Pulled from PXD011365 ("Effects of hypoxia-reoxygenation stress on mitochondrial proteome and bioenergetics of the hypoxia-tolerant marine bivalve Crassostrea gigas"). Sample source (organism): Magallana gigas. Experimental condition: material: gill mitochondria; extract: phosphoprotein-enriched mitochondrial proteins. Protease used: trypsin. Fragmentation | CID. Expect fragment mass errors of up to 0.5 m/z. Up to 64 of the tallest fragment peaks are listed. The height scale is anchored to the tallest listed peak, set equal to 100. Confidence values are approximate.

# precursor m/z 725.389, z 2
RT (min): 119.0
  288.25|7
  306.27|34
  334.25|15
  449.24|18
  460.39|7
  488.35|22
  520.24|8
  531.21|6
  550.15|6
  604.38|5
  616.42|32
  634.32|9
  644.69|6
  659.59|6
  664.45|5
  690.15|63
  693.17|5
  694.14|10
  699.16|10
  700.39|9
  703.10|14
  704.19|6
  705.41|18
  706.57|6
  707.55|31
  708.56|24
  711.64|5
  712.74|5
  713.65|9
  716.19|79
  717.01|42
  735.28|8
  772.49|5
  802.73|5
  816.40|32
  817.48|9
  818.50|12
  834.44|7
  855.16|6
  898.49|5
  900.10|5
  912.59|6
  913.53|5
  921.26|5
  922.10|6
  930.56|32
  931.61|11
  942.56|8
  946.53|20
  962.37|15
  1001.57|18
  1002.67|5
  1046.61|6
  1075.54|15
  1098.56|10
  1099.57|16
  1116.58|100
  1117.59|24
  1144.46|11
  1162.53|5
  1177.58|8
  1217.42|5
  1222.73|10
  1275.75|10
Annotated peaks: y2 at 288.25, y4 at 488.35, y5 at 616.42, y8 at 930.56, y9 at 1001.57, y10 at 1116.58, b2 at 334.25, b3 at 449.24, b4 at 520.24, b5 at 634.32, b6 at 735.28, b7 at 834.44, b8 at 962.37, b10 at 1162.53, b11 at 1275.75, y8-H2O at 912.59, y10-H2O at 1098.56, y10-NH3 at 1099.57, a2 at 306.27, y7 or b7-H2O at 816.40, parent-H2O(2+) at 716.19, y8 iso1 at 931.61, y9 iso1 at 1002.67, y10 iso1 at 1117.59
Hits:
1. (+57.02)-YIDANTVQSILR (confidence 0.70)
Neutral mass: 1448.763 Da